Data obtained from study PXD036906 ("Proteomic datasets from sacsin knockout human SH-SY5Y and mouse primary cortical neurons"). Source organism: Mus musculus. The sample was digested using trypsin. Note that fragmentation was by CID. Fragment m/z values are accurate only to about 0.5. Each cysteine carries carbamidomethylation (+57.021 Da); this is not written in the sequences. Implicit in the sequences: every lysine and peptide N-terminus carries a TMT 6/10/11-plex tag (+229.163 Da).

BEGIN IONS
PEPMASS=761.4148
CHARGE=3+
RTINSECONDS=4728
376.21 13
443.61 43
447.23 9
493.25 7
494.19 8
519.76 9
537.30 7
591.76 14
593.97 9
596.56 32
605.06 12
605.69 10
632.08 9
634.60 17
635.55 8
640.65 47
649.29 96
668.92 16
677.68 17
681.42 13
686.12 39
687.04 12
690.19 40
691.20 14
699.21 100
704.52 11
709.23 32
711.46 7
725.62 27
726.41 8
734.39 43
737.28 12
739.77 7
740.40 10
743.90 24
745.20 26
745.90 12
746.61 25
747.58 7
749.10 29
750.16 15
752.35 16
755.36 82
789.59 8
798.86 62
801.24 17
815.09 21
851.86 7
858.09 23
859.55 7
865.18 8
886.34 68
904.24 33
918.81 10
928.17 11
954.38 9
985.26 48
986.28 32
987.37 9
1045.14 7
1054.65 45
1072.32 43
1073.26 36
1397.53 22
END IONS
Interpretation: LTSTLLQSHSGIEPWLDR (confidence 0.99)
Mods: only the fixed ones; Theoretical neutral mass: 2281.2269 Da; Mass error: -1.9 ppm; Matched intensity: 41%; Source protein: Disco-interacting protein 2 homolog A (Dip2a, Q8BWT5); Residues: 112-129; Taxon: Mus musculus; Residues whose order the peaks leave open: L1-T4, L6-S8, P14-D17
Interpreted peaks:
  493.25 y8 2+
  537.30 b8 2+
  605.06 y10 2+
  632.08 b4
  649.29 b10 2+
  677.68 b11 2+
  686.12 y5
  687.04 y5 isotope
  734.39 b12 2+
  745.20 b5
  755.36 p-H2O 3+
  798.86 b13 2+
  815.09 y6
  928.17 y7
  985.26 y8
  1054.65 b17 2+
  1072.32 y9
  1073.26 y9 isotope